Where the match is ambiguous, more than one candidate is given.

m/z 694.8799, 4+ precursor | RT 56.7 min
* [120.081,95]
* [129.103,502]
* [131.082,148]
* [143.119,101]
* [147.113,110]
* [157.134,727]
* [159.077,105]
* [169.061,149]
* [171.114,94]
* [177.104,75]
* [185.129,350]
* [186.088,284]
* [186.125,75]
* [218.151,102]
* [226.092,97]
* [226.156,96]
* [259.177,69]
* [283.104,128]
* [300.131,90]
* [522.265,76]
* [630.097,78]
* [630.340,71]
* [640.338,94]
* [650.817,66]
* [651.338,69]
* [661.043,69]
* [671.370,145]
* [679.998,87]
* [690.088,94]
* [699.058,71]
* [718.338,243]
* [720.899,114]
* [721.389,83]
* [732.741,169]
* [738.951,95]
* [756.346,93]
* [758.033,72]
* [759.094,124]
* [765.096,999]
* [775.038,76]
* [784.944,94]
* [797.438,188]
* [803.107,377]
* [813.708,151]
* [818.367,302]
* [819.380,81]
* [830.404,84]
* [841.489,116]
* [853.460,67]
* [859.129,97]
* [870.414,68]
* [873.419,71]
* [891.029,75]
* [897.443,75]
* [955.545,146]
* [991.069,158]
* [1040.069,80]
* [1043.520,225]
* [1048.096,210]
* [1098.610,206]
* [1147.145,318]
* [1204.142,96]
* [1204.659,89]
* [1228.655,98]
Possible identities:
1. ALGQNPTNAEVLKVLGKPKPEEMNAK (90%)
Formula: C121H206N34O38S
Monoisotopic mass: 2775.4953 Da
Explained intensity: 67%
Bonds covered: 17 of 25
Taxon: Pogona vitticeps
Stretches of unproven order: A1-L2, G3-Q4, G16-K17, P18-K19, P20-N24
Peak annotations:
147.113 y1
218.151 y2
818.367 y7
1043.520 y9
522.265 y9++
1228.655 y11
671.370 y12++
720.899 y13++
784.944 y14++
841.489 y15++
891.029 y16++
955.545 y17++
991.069 y18++
661.043 y18+++
1048.096 y19++
699.058 y19+++
1098.610 y20++
732.741 y20+++
1147.145 y21++
765.096 y21+++
1204.142 y22++
803.107 y22+++
185.129 b2
129.103 y1-H2O
157.134 a2
143.119 internal-LG-CO
171.114 internal-LG
186.088 internal-GQ
186.125 internal-GK
226.156 internal-KP
300.131 internal-GQN

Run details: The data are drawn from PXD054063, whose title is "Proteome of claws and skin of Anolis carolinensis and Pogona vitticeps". The study's record names Anolis carolinensis and Pogona vitticeps. Sample details: material: back skin. The sample was digested using trypsin. Mass spectrometer: Orbitrap Exploris 480. Fragmentation method: HCD.